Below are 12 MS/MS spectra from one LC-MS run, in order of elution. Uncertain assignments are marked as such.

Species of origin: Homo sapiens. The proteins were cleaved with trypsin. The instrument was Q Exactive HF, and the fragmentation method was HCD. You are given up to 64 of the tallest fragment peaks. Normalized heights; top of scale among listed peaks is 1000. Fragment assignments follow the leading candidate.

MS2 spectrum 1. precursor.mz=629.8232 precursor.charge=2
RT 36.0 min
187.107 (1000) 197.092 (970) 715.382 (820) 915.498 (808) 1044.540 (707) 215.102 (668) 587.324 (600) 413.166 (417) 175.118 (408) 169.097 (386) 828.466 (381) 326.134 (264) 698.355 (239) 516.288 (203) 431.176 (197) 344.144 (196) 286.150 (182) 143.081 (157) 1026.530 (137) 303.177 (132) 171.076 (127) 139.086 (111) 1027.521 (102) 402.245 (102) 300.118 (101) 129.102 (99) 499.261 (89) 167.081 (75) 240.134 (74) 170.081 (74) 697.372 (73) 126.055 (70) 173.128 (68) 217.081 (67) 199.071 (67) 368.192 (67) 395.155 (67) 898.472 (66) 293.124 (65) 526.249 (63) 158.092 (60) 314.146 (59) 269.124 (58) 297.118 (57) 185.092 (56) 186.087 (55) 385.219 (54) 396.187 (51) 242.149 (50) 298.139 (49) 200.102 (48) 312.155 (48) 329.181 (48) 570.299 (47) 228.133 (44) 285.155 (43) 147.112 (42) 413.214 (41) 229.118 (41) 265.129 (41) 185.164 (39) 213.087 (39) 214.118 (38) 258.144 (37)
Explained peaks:
- 175.118: y1
- 303.177: y2
- 402.245: y3
- 516.288: y4
- 587.324: y5
- 715.382: y6
- 828.466: y7
- 915.498: y8
- 1044.540: y9
- 215.102: b2
- 344.144: b3
- 431.176: b4
- 158.092: y1-NH3
- 286.150: y2-NH3
- 385.219: y3-NH3
- 499.261: y4-NH3
- 570.299: y5-NH3
- 698.355: y6-NH3
- 898.472: y8-NH3
- 1026.530: y9-H2O
- 1027.521: y9-NH3
- 197.092: b2-H2O
- 326.134: b3-H2O
- 413.166: b4-H2O
- 526.249: b5-H2O
- 187.107: a2
- 186.087: int. AN
- 199.071: int. ES-H2O
- 200.102: int. QA
- 214.118: int. NV
- 217.081: int. ES
- 228.133: int. VQ
- 242.149: int. LQ
- 285.155: int. ANV
- 314.146: int. QAN
- 329.181: int. SLQ
- 413.214: int. QANV
Likeliest peptide: [Delta:H(2)C(2)]-STESLQANVQR, probability 0.90
Modifications: an acetaldehyde adduct on the N-terminus
Calculated mass: 1257.6313 Da
Precursor error: +0.4 ppm
Share of listed intensity explained: 81%
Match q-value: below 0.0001
Measured neutral mass: 1257.632 Da

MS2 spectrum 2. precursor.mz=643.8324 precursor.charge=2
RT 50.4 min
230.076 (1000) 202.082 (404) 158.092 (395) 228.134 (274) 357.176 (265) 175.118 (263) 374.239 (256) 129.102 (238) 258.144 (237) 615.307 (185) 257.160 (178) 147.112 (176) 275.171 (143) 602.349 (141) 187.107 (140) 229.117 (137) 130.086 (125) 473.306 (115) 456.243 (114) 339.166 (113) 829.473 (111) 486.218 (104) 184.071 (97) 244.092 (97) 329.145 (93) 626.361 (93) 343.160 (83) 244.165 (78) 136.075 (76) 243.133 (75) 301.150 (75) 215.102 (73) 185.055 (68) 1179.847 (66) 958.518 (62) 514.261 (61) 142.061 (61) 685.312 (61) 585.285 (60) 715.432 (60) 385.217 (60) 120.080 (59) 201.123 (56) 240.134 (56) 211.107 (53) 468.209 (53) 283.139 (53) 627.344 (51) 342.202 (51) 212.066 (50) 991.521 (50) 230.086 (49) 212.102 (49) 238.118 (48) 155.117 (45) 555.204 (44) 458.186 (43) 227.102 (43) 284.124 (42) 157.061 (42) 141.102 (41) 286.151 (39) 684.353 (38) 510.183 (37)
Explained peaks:
- 147.112: y1
- 275.171: y2
- 374.239: y3
- 473.306: y4
- 602.349: y5
- 715.432: y6
- 829.473: y7
- 958.518: y8
- 230.076: b2
- 329.145: b3
- 458.186: b4
- 685.312: b6
- 129.102: y1-H2O
- 130.086: y1-NH3
- 257.160: y2-H2O
- 258.144: y2-NH3
- 212.066: b2-H2O
- 555.204: b5-NH3
- 202.082: a2
- 301.150: a3
- 187.107: int. DV-CO
- 201.123: int. VE-CO
- 211.107: int. VE-H2O
- 215.102: int. DV
- 228.134: int. NI
- 229.117: int. VE
- 243.133: int. IE
- 244.092: int. EN
- 339.166: int. ENI-H2O
- 342.202: int. IEV
- 343.160: int. VEN
- 357.176: int. ENI
- 456.243: int. VENI
- 486.218: int. ENIE
Likeliest peptide: [Carbamidomethyl]-GDVENIEVVQK, probability 0.65; alternatively GD[Carbamidomethyl]VENIEVVQK, probability 0.05; alternatively something else, probability 0.30
Localization is not certain.
Measured neutral mass: 1285.650 Da

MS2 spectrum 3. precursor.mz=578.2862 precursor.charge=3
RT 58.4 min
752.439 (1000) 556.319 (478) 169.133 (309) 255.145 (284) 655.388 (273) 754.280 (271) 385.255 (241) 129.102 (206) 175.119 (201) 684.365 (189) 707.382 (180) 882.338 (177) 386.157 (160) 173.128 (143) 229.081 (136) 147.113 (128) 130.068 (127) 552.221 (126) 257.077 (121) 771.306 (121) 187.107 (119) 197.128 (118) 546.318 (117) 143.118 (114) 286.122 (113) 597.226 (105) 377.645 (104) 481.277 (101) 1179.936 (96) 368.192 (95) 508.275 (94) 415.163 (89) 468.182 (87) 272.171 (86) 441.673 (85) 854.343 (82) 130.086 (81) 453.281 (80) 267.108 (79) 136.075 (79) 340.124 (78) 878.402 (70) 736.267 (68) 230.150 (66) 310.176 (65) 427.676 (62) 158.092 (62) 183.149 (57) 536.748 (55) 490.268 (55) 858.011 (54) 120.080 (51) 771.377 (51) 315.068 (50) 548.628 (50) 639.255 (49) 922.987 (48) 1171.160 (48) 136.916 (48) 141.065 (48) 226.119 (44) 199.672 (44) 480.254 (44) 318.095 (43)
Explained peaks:
- 175.119: y1
- 272.171: y2
- 385.255: y3
- 556.319: y5
- 655.388: y6
- 752.439: y7
- 286.122: b2
- 415.163: b3
- 552.221: b4
- 639.255: b5
- 754.280: b6
- 377.645: b6^2
- 882.338: b7
- 441.673: b7^2
- 158.092: y1-NH3
- 255.145: y2-NH3
- 736.267: b6-H2O
- 130.068: a1
- 854.343: a7
- 169.133: int. VP-CO
- 197.128: int. VP
- 267.108: int. EH
- 340.124: int. HSD
- 368.192: int. PVGN
- 468.182: int. HSDQ
- 481.277: int. PVGNI
Likeliest peptide: [Delta:H(2)C(2)]-MQEHSDQVPVGNIPR, probability 0.85; alternatively something else, probability 0.15
Modifications: an acetaldehyde adduct on the N-terminus
Calculated mass: 1731.8363 Da
Precursor error: +0.3 ppm
Share of listed intensity explained: 59%
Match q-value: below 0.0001
Measured neutral mass: 1731.837 Da

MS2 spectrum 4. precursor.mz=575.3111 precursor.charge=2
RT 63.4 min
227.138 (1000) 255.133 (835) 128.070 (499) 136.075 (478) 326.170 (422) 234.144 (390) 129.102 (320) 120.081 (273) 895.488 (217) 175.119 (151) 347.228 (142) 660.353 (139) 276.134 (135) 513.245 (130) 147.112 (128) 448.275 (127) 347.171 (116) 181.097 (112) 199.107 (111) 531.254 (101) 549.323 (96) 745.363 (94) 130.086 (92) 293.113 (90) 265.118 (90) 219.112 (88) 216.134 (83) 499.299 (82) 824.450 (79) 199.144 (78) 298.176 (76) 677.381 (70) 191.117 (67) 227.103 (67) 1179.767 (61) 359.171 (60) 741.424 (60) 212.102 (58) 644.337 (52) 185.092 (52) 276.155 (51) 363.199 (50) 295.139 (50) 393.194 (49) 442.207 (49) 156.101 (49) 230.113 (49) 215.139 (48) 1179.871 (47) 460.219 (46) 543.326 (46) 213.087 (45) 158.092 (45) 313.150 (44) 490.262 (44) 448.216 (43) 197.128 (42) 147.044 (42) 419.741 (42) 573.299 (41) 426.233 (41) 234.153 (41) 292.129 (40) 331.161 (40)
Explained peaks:
- 147.112: y1
- 234.144: y2
- 347.228: y3
- 448.275: y4
- 549.323: y5
- 677.381: y6
- 824.450: y7
- 895.488: y8
- 255.133: b2
- 326.170: b3
- 129.102: y1-H2O
- 130.086: y1-NH3
- 216.134: y2-H2O
- 660.353: y6-NH3
- 227.138: a2
- 298.176: a3
- 191.117: int. AF-CO
- 197.128: int. TI-H2O
- 212.102: int. QT-H2O
- 215.139: int. TI
- 219.112: int. AF
- 230.113: int. QT
- 276.134: int. FQ
- 313.150: int. QTT-H2O
- 331.161: int. QTT
- 347.171: int. AFQ
- 448.216: int. AFQT
- 120.081: imm F
Likeliest peptide: [Delta:H(2)C(2)]-VEAFQTTISK, probability 0.85; alternatively something else, probability 0.15
Modifications: an acetaldehyde adduct on the N-terminus
Calculated mass: 1148.6077 Da
Precursor error: -0.1 ppm
Share of listed intensity explained: 62%
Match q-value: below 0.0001
Measured neutral mass: 1148.608 Da

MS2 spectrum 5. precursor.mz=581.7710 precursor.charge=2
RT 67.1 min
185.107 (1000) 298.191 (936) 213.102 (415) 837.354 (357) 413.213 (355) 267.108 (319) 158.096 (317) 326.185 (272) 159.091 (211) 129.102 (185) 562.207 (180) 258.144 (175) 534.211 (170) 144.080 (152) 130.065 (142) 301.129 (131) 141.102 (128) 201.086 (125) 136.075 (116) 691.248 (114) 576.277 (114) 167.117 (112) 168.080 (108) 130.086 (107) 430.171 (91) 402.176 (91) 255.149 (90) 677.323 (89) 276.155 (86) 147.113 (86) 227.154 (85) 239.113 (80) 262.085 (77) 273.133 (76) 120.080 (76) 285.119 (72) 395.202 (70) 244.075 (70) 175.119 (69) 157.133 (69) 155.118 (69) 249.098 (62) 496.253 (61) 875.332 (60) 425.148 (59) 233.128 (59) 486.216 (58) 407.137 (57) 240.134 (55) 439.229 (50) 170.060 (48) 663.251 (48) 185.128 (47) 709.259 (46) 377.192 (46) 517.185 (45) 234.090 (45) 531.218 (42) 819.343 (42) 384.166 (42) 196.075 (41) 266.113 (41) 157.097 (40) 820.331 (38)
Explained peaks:
- 147.113: y1
- 276.155: y2
- 413.213: y3
- 576.277: y4
- 677.323: y5
- 837.354: y6
- 326.185: b2
- 486.216: b3
- 129.102: y1-H2O
- 130.086: y1-NH3
- 258.144: y2-H2O
- 395.202: y3-H2O
- 819.343: y6-H2O
- 820.331: y6-NH3
- 298.191: a2
- 384.166: int. TYH-H2O
- 402.176: int. TYH
- 407.137: int. C[Carbamidomethyl]TY-H2O
- 425.148: int. C[Carbamidomethyl]TY
- 430.171: int. YHE
- 531.218: int. TYHE
- 562.207: int. C[Carbamidomethyl]TYH
- 136.075: imm Y
- 159.091: imm W
Likeliest peptide: [Delta:H(2)C(2)]-LWC[Carbamidomethyl]TYHEK, probability 0.80; alternatively something else, probability 0.20
Measured neutral mass: 1161.527 Da

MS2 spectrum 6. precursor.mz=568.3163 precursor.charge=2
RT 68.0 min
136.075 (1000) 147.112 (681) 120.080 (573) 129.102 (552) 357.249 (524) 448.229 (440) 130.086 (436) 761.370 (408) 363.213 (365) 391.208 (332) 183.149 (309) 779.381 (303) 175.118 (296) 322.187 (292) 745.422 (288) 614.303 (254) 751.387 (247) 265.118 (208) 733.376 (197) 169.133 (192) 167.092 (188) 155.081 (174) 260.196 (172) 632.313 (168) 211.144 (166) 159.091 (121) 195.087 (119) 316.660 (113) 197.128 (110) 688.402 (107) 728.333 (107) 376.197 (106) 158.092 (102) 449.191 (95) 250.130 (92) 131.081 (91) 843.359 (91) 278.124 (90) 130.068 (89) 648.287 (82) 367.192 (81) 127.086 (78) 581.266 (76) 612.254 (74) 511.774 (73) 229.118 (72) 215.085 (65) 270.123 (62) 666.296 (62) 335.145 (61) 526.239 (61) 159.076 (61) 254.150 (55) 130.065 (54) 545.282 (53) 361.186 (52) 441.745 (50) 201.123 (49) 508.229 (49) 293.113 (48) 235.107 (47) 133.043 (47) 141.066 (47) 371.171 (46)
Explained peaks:
- 147.112: y1
- 260.196: y2
- 357.249: y3
- 688.402: y6
- 745.422: y7
- 441.745: y8^2
- 197.128: b2
- 254.150: b3
- 391.208: b4
- 448.229: b5
- 545.282: b6
- 632.313: b7
- 316.660: b7^2
- 779.381: b8
- 129.102: y1-H2O
- 130.086: y1-NH3
- 614.303: b7-H2O
- 761.370: b8-H2O
- 169.133: a2
- 363.213: a4
- 751.387: a8
- 127.086: int. GP-CO
- 155.081: int. GP
- 167.092: int. GH-CO
- 183.149: int. PL-CO
- 195.087: int. GH
- 211.144: int. PL
- 235.107: int. SF
- 120.080: imm F
Likeliest peptide: [Delta:H(2)C(2)]-LGGHGPSFPLK, probability 0.70; alternatively something else, probability 0.30
Measured neutral mass: 1134.618 Da

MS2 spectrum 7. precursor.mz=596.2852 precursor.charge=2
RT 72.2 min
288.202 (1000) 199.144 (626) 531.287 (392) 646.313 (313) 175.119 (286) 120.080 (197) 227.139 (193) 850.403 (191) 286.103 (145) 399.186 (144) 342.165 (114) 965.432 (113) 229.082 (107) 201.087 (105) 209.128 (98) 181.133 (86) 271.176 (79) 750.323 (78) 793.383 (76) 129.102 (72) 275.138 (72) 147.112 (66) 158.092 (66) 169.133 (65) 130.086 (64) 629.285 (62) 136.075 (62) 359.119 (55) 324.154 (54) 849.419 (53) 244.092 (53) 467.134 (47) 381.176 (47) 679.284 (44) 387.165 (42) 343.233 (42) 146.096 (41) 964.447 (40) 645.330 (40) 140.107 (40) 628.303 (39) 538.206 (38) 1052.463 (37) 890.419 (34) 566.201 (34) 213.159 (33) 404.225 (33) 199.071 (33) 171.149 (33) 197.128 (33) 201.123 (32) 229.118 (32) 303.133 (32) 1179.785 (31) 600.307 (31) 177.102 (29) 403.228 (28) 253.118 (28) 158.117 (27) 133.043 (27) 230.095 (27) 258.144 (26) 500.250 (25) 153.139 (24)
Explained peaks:
- 175.119: y1
- 288.202: y2
- 793.383: y7
- 850.403: y8
- 965.432: y9
- 1052.463: y10
- 140.107: b1
- 227.139: b2
- 342.165: b3
- 399.186: b4
- 158.092: y1-NH3
- 271.176: y2-NH3
- 209.128: b2-H2O
- 324.154: b3-H2O
- 381.176: b4-H2O
- 199.144: a2
Likeliest peptide: [Delta:H(2)C(2)]-LSDGDMTSALR, probability 0.90
Modifications: an acetaldehyde adduct on the N-terminus
Calculated mass: 1190.5601 Da
Precursor error: -3.6 ppm
Share of listed intensity explained: 51%
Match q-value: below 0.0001
Measured neutral mass: 1190.556 Da

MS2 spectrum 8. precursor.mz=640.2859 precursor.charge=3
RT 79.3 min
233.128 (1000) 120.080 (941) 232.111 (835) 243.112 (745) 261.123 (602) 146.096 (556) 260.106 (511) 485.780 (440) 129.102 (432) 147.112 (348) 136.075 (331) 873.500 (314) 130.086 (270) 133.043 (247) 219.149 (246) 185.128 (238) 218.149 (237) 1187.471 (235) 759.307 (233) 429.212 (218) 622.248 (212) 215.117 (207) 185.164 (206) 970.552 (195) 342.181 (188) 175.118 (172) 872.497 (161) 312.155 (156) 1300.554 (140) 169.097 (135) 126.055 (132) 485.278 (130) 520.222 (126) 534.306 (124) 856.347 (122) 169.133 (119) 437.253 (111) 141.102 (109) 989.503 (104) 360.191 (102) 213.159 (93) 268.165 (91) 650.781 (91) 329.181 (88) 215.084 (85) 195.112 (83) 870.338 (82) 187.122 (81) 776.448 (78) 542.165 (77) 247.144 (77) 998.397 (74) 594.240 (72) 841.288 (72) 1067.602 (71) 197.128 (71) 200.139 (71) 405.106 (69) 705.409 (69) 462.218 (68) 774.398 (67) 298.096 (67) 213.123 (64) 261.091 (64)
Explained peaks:
- 147.112: y1
- 218.149: y2
- 462.218: y4
- 622.248: y5
- 759.307: y6
- 1187.471: y10
- 594.240: y10^2
- 1300.554: y11
- 650.781: y11^2
- 261.123: b2
- 360.191: b3
- 520.222: b4
- 129.102: y1-H2O
- 130.086: y1-NH3
- 200.139: y2-H2O
- 329.181: y3-H2O
- 870.338: y7-NH3
- 998.397: y8-NH3
- 243.112: b2-H2O
- 342.181: b3-H2O
- 146.096: a1
- 233.128: a2
- 185.164: int. VL-CO
- 213.159: int. VL
- 232.111: int. VC[Carbamidomethyl]-CO
- 260.106: int. VC[Carbamidomethyl]
- 298.096: int. HC[Carbamidomethyl]
- 405.106: int. C[Carbamidomethyl]DE
- 542.165: int. HC[Carbamidomethyl]DE
- 120.080: imm F
- 133.043: imm C(cam)
Likeliest peptide: [Delta:H(2)C(2)]-FSVC[Carbamidomethyl]VLGDQQHC[Carbamidomethyl]DEAK, probability 0.85; alternatively something else, probability 0.15
Modifications: an acetaldehyde adduct on the N-terminus, carbamidomethylation on C4 and carbamidomethylation on C12
Calculated mass: 1917.8349 Da
Precursor error: +0.5 ppm
Share of listed intensity explained: 66%
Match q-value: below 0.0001
Measured neutral mass: 1917.836 Da

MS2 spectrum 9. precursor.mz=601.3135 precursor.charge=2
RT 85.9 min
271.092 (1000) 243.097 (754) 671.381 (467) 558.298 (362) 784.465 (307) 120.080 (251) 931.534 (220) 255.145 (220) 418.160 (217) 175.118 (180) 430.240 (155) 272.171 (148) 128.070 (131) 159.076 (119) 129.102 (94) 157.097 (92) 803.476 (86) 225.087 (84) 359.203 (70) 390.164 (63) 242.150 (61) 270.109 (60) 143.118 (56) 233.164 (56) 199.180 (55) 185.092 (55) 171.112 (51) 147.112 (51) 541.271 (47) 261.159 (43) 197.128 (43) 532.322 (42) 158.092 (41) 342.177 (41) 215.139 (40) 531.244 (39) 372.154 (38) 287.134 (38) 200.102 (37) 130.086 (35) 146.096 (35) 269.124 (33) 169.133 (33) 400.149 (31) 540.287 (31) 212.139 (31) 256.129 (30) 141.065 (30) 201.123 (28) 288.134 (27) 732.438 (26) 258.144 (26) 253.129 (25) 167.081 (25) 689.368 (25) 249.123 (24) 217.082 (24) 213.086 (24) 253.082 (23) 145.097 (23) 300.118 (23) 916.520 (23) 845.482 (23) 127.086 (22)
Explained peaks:
- 175.118: y1
- 272.171: y2
- 359.203: y3
- 430.240: y4
- 558.298: y5
- 671.381: y6
- 784.465: y7
- 931.534: y8
- 271.092: b2
- 418.160: b3
- 531.244: b4
- 158.092: y1-NH3
- 255.145: y2-NH3
- 342.177: y3-NH3
- 540.287: y5-H2O
- 541.271: y5-NH3
- 253.082: b2-H2O
- 400.149: b3-H2O
- 243.097: a2
- 390.164: a3
- 141.065: int. AS-H2O
- 157.097: int. SP-CO
- 159.076: int. AS
- 167.081: int. SP-H2O
- 185.092: int. SP
- 200.102: int. QA
- 233.164: int. FL-CO
- 242.150: int. IQ
- 256.129: int. ASP
- 261.159: int. FL
- 269.124: int. QAS-H2O
- 287.134: int. QAS
- 120.080: imm F
Likeliest peptide: [Delta:H(2)C(2)]-DEFLIQASPR, probability 0.80; alternatively something else, probability 0.20
Measured neutral mass: 1200.612 Da

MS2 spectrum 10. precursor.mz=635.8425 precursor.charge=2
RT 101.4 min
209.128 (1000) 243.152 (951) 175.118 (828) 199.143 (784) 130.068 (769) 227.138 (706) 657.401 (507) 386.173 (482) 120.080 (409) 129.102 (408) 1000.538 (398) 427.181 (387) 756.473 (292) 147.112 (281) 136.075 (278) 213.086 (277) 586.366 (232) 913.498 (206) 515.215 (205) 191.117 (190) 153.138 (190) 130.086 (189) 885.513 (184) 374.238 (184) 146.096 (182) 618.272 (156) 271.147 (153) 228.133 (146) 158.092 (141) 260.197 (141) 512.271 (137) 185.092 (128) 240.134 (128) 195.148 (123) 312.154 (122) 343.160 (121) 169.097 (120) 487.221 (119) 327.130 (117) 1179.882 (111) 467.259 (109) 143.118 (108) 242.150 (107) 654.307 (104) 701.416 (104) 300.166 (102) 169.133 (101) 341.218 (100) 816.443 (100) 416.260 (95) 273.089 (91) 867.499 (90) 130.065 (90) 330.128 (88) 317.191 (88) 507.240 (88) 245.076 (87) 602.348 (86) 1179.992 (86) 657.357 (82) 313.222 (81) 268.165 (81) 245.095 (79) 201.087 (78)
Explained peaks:
- 175.118: y1
- 317.191: y3
- 416.260: y4
- 586.366: y6
- 657.401: y7
- 756.473: y8
- 885.513: y9
- 1000.538: y10
- 271.147: b2
- 386.173: b3
- 515.215: b4
- 158.092: y1-NH3
- 300.166: y3-NH3
- 867.499: y9-H2O
- 243.152: a2
- 487.221: a4
- 228.133: int. VAG
- 242.150: int. AGI
- 341.218: int. VAGI
Likeliest peptide: [Delta:H(2)C(2)]-LMDEVAGIVAAR, probability 0.90
Modifications: an acetaldehyde adduct on the N-terminus
Calculated mass: 1269.6751 Da
Precursor error: -3.7 ppm
Share of listed intensity explained: 35%
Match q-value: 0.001
Measured neutral mass: 1269.670 Da

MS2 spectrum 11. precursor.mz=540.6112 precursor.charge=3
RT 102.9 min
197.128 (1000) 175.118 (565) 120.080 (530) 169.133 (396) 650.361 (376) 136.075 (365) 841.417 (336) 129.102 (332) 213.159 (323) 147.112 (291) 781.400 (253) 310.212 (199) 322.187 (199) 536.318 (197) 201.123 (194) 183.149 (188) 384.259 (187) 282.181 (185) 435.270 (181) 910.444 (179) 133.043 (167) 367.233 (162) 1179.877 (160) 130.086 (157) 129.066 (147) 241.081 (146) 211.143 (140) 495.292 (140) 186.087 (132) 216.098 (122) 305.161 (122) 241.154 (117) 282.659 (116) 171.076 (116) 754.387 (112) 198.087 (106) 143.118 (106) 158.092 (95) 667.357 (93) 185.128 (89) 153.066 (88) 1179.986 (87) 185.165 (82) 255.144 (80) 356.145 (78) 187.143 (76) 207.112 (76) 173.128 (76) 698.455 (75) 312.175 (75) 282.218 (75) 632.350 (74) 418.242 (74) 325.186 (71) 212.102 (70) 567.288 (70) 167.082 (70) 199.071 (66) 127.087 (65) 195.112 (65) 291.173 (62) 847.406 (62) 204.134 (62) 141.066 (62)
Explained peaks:
- 175.118: y1
- 322.187: y2
- 435.270: y3
- 536.318: y4
- 650.361: y5
- 781.400: y6
- 910.444: y7
- 197.128: b2
- 310.212: b3
- 367.233: b4
- 495.292: b5
- 158.092: y1-NH3
- 305.161: y2-NH3
- 418.242: y3-NH3
- 632.350: y5-H2O
- 169.133: a2
- 282.218: a3
- 186.087: int. GQ
- 198.087: int. QS-H2O
- 216.098: int. QS
- 120.080: imm F
Likeliest peptide: [Delta:H(2)C(2)]-LGIGQSQEMNTLFR, probability 0.90
Modifications: an acetaldehyde adduct on the N-terminus
Calculated mass: 1618.8137 Da
Precursor error: -1.2 ppm
Share of listed intensity explained: 48%
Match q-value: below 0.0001
Measured neutral mass: 1618.812 Da

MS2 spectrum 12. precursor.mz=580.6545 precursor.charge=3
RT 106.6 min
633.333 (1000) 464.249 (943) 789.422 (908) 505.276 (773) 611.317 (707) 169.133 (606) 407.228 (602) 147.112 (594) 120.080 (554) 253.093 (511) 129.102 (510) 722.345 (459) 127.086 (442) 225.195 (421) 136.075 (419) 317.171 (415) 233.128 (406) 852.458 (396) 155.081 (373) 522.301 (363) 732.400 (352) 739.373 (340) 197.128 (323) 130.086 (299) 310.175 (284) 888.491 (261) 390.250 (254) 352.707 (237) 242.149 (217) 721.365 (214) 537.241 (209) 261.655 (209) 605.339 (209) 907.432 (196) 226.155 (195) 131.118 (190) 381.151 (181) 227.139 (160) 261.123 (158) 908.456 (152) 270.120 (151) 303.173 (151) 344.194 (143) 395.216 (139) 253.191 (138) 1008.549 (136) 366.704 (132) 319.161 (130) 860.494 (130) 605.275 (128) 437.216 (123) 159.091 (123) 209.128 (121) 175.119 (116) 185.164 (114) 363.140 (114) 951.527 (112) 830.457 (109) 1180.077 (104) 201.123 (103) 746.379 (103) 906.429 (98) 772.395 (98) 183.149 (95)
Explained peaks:
- 147.112: y1
- 310.175: y2
- 407.228: y3
- 464.249: y4
- 611.317: y5
- 739.373: y6
- 852.458: y7
- 951.527: y8
- 1008.549: y9
- 253.191: b2
- 390.250: b3
- 505.276: b4
- 633.333: b5
- 317.171: b5^2
- 732.400: b6
- 366.704: b6^2
- 789.422: b7
- 395.216: b7^2
- 888.491: b8
- 129.102: y1-H2O
- 130.086: y1-NH3
- 722.345: y6-NH3
- 772.395: b7-NH3
- 225.195: a2
- 605.339: a5
- 860.494: a8
- 127.086: int. GP-CO
- 155.081: int. GP
- 233.128: int. PY-CO
- 242.149: int. IQ
- 253.093: int. HD
- 261.123: int. PY
- 381.151: int. HDQ
- 120.080: imm F
- 136.075: imm Y
Likeliest peptide: [Delta:H(2)C(2)]-LLHDQVGVIQFGPYK, probability 0.90
Modifications: an acetaldehyde adduct on the N-terminus
Calculated mass: 1738.9406 Da
Precursor error: +0.6 ppm
Share of listed intensity explained: 73%
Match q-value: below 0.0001
Measured neutral mass: 1738.942 Da